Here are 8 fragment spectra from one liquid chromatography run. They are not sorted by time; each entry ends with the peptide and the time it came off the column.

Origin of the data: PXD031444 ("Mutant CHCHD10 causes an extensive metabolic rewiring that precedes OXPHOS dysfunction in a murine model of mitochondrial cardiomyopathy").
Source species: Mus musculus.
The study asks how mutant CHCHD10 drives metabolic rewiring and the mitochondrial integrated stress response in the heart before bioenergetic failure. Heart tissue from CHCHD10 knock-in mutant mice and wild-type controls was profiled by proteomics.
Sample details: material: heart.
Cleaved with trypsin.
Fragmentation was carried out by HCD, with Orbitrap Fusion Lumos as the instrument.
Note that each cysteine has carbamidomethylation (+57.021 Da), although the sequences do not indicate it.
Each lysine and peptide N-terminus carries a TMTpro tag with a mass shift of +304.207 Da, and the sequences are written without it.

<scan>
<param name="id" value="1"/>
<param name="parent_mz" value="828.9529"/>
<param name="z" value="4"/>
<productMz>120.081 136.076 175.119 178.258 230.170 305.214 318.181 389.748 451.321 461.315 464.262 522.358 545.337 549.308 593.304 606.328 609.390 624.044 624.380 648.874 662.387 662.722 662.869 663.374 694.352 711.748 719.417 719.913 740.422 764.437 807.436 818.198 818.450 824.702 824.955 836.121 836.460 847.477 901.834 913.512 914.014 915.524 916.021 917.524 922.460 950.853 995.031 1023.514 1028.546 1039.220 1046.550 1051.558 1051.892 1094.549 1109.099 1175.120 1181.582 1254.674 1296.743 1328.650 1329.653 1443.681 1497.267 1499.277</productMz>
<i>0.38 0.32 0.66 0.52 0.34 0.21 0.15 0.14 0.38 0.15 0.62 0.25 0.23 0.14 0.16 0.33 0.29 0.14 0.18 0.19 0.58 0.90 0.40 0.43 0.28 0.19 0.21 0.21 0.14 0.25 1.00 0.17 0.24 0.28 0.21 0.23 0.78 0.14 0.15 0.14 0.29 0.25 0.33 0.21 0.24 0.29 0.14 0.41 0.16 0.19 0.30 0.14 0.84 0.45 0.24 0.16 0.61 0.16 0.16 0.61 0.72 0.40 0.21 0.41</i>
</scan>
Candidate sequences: {"RTPFGAYGGLLKDFSATDLTEFAAR": 0.99}
Peak assignments: y7 (807.436) | b13+++ iso1 (662.722) | y12 iso1 (1329.653) | y1 (175.119) | y4 (464.262) | y12 (1328.650) | y11 (1181.582) | b13+++ (662.387) | y10 (1094.549) | b10++ iso1 (663.374) | y9 (1023.514) | y13 (1443.681) | b10++ (662.869) | Imm-F (120.081) | b9++ (606.328) | Imm-Y (136.076) | precursor-NH3++++ (824.702) | y6 (694.352) | y8 (922.460) | b18+++ (836.121) | b2-NH3 (545.337) | b11++ iso1 (719.913) | b11++ (719.417) | precursor-NH3++++ iso1 (824.955) | intact tag (305.214) | b6-NH3 (917.524) | b12+++ iso1 (624.380) | y5 (593.304) | b1 (461.315) | b15+++ (740.422) | y15++ (995.031) | b7++ (549.308) | b12+++ (624.044)
Recorded at 99.1 min

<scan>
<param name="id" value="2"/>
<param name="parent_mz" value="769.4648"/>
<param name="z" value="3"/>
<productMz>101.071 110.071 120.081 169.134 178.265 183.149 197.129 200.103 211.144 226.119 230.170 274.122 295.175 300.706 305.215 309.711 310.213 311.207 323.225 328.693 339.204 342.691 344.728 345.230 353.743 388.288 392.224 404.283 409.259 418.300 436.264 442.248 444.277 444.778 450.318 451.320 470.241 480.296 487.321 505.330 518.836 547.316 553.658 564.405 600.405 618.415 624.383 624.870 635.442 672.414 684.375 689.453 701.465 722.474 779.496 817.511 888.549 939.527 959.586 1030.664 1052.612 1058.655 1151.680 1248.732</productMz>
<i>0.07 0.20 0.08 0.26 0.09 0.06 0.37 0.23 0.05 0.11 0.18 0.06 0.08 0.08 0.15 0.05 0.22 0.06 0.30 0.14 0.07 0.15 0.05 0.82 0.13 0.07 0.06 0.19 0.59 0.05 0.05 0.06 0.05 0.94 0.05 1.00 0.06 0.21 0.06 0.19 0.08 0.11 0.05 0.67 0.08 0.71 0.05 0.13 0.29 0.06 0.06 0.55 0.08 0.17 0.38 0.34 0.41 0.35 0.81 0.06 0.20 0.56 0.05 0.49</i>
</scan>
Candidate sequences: {"VTLAQAAVPVLCGSALK": 0.99}
Peak assignments: y1 (451.320) | b7 (959.586) | b3 (618.415) | y2 (564.405) | b8 (1058.655) | b4 (689.453) | y9 (1248.732) | b6 (888.549) | y5 (779.496) | internal VP (197.129) | y6 (939.527) | b5 (817.511) | y3 (635.442) | internal VP-CO (169.134) | internal AQ (200.103) | internal PVL (310.213) | y7 (1052.612) | b1 (404.283) | b2 (505.330) | y4 (722.474) | intact tag (305.215) | y9++ (624.870) | b3-H2O (600.405) | Imm-Q (101.071) | internal AAVP (339.204) | a8 (1030.664) | internal LC (274.122) | b2-H2O (487.321) | internal PVLC (470.241) | y3-NH3++ (309.711) | y8 (1151.680)
Recorded at 89.3 min

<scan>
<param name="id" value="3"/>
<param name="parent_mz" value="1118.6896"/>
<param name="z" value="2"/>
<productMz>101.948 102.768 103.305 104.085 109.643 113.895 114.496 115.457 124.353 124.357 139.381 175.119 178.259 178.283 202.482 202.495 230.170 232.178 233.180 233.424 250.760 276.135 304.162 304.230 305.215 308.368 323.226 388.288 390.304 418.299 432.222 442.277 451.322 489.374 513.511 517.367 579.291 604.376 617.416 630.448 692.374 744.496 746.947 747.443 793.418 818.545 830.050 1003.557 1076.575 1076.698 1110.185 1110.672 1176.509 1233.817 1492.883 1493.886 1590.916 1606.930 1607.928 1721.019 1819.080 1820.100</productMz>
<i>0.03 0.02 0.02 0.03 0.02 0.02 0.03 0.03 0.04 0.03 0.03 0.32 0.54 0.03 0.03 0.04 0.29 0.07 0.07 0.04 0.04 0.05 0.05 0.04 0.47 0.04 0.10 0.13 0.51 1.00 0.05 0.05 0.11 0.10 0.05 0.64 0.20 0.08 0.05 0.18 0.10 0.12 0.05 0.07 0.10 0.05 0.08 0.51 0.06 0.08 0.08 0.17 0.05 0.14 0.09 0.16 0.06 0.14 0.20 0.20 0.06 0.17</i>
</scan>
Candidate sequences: {"LVINGKPITIFQER": 0.99}
Peak assignments: b1 (418.299) | b2 (517.367) | y8 (1003.557) | a1 (390.304) | intact tag (305.215) | y1 (175.119) | y4 (579.291) | y11 iso1 (1607.928) | b3 (630.448) | y10 iso1 (1493.886) | b6 (1233.817) | y11 (1606.930) | b4 (744.496) | a2 (489.374) | y5 (692.374) | y6 (793.418) | y10 (1492.883) | precursor-NH3++ (1110.185) | internal NGK (604.376) | y10++ iso1 (747.443) | y13 (1819.080) | y10++ (746.947) | y3 (432.222) | y2 (304.162) | internal FQ (276.135)
Recorded at 78.9 min

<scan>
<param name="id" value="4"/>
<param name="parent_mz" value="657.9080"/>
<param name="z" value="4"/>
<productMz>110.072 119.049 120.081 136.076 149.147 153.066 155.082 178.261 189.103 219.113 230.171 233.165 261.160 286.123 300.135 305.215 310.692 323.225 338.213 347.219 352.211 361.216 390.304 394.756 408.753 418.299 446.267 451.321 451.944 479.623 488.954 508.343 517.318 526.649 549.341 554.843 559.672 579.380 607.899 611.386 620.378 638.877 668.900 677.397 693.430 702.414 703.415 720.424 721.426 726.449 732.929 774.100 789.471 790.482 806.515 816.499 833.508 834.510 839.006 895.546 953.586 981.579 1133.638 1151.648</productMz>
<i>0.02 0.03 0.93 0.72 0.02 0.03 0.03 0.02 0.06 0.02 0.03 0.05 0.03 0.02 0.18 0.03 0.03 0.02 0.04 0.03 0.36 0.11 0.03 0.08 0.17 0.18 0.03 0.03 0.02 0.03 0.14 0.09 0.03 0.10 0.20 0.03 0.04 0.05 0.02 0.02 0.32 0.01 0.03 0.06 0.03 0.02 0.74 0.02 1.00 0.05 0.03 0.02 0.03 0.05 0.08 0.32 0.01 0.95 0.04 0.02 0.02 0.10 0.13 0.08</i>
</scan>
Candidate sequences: {"FKSHIDQLVLIFAGK": 0.99}
Peak assignments: Imm-F (120.081) | b7+++ (488.954) | b8+++ (526.649) | y2 (508.343) | y3 (579.380) | y4 (726.449) | b9++ (839.006) | b9+++ (559.672) | b7++ (732.929) | b8++ (789.471) | b6+++ (446.267) | y1 (451.321) | intact tag (305.215) | b6++ (668.900) | b4++ (554.843) | b10++ (895.546) | b5++ (611.386) | Imm-H (110.072)
Recorded at 101.2 min

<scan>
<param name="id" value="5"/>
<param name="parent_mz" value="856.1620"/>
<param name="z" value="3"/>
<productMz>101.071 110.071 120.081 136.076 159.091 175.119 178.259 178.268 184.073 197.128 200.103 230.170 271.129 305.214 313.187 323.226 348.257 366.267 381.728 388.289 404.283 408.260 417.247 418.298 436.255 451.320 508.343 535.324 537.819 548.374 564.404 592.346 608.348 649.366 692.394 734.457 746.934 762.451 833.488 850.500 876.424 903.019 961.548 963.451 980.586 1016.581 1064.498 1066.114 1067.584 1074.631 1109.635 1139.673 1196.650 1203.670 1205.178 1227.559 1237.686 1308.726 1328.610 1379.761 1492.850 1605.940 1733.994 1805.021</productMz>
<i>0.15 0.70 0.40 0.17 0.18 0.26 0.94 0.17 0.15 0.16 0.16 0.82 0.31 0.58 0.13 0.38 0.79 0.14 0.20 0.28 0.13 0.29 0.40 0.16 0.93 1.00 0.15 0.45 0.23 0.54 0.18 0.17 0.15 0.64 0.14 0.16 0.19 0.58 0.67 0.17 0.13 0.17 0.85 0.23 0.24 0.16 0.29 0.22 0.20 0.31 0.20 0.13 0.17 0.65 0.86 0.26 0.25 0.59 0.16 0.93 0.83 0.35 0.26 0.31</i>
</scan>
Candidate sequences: {"MVGGIAQIIAAQEEMLRK": 0.99}
Peak assignments: y1 (451.320) | b1 (436.255) | y9 (1379.761) | b7 (961.548) | y10 (1492.850) | b6 (833.488) | b4 (649.366) | y8 (1308.726) | intact tag (305.214) | b5 (762.451) | b2 (535.324) | y11 (1605.940) | y13 (1805.021) | b8 (1074.631) | a1 (408.260) | y12 (1733.994) | y7 (1237.686) | y5 (980.586) | y17++ (1066.114) | y6 (1109.635) | y10++ (746.934) | b3 (592.346) | y13++ (903.019) | y16++ (1016.581) | a5 (734.457) | internal AQ (200.103) | Imm-Q (101.071) | internal IAQ (313.187)
Recorded at 108.0 min

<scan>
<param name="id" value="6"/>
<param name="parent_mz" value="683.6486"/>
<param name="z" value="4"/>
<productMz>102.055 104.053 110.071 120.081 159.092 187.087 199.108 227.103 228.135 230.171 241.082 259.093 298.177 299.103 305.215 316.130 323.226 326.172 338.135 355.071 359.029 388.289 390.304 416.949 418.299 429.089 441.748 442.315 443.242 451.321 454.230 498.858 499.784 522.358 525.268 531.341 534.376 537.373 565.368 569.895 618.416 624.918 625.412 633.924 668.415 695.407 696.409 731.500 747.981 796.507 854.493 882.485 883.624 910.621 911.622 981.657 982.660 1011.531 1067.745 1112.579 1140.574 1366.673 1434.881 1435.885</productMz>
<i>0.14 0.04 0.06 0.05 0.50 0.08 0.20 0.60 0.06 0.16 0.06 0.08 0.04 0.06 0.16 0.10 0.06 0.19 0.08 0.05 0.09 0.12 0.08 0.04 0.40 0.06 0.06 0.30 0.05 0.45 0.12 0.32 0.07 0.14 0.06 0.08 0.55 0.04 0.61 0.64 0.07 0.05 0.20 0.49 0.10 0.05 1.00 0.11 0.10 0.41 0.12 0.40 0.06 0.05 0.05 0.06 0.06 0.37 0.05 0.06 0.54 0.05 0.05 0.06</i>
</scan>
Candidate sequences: {"LFMWEEPEVQAALKK": 0.99}
Peak assignments: b3 (696.409) | y5++ (569.895) | b2 (565.368) | internal EP (227.103) | y4++ (534.376) | b6 (1140.574) | Imm-W (159.092) | y6++ (633.924) | y1 (451.321) | y9++ (796.507) | b1 (418.299) | b4 (882.485) | b5 (1011.531) | y3++ (498.858) | y2++ (442.315) | internal EP-CO (199.108) | y6-NH3++ (625.412) | internal PEV (326.172) | intact tag (305.215) | Imm-E (102.055) | a4 (854.493) | internal PEVQ (454.230) | a3 (668.415) | y8++ (747.981) | internal WE (316.130) | internal EE (259.093) | a1 (390.304) | y9+++ (531.341) | internal EE-H2O (241.082) | y2 (883.624) | internal VQ (228.135) | a6 (1112.579) | internal PEVQA (525.268) | y4 (1067.745) | b8 (1366.673) | Imm-F (120.081) | Imm-M (104.053) | a2 (537.373)
Recorded at 95.0 min

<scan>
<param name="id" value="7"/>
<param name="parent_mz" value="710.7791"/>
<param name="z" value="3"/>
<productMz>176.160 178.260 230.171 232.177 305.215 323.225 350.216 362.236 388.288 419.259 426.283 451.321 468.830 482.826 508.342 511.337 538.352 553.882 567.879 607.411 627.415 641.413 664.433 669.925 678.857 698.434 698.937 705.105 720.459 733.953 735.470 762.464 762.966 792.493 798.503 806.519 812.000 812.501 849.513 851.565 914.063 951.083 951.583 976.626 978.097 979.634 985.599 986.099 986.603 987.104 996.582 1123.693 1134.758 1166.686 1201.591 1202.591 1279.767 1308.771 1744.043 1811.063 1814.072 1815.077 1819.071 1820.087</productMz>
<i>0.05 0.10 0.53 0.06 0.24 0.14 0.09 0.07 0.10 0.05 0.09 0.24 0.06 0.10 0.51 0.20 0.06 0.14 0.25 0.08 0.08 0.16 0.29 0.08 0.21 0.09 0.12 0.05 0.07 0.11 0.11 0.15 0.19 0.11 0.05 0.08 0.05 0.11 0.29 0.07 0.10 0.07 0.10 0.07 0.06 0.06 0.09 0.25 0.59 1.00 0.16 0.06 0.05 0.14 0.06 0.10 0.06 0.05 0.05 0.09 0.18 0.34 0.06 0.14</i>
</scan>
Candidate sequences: {"GGKIGLFGGAGVGK": 0.99}
Peak assignments: y2 (508.342) | y4 (664.433) | y7 (849.513) | b6++ (567.879) | intact tag (305.215) | y1 (451.321) | b5++ (511.337) | b11++ iso1 (762.966) | y8 (996.582) | b7++ (641.413) | b11++ (762.464) | y10 (1166.686) | b9++ iso1 (698.937) | y6 (792.493) | y5 (735.470) | b10++ (733.953) | b4++ (482.826) | b3++ (426.283) | b9++ (698.434) | y3 (607.411) | b8++ (669.925) | b3 (851.565) | b1 (362.236) | y11 (1279.767) | b12++ (812.000) | b6 (1134.758) | b2 (419.259) | precursor-NH3+++ (705.105)
Recorded at 60.6 min

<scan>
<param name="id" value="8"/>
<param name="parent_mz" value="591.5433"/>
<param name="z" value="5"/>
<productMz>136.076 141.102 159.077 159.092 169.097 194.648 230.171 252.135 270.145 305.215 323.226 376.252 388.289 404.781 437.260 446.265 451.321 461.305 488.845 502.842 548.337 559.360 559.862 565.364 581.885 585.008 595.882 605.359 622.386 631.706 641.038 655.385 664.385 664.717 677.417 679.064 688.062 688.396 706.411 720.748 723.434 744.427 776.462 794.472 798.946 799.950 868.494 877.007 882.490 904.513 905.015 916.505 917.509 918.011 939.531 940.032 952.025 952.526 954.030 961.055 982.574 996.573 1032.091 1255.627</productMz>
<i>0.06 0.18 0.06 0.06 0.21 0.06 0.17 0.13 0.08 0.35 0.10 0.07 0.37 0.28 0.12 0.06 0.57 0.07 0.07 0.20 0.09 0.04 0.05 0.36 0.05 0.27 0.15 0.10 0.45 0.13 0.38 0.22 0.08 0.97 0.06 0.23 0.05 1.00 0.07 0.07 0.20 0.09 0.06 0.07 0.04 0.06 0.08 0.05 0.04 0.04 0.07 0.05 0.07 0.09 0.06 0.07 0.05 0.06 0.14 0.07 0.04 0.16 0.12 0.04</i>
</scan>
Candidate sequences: {"AKPVWYAGRDPAAAPATGNK": 0.99}
Peak assignments: b14+++ (688.396) | b13+++ (664.717) | y1 (451.321) | y3 (622.386) | b12+++ (641.038) | y2 (565.364) | intact tag (305.215) | b2++ (404.781) | b10+++ (585.008) | internal PA (169.097) | b4++ (502.842) | y4 (723.434) | internal PA-CO (141.102) | b13++ (996.573) | b5++ (595.882) | internal PAT-H2O (252.135) | b14++ (1032.091) | y6-H2O++ (437.260) | y3-NH3 (605.359) | b16+++ (744.427) | y2-NH3 (548.337) | b10-NH3++ (868.494) | internal PAT (270.145) | y4-NH3 (706.411) | b12++ (961.055) | b1 (376.252) | y5 (794.472) | b15+++ (720.748) | y5-H2O (776.462) | b6++ (677.417) | y6++ (446.265) | internal TG (159.077) | Imm-Y (136.076) | Imm-W (159.092) | b10++ (877.007)
Recorded at 45.4 min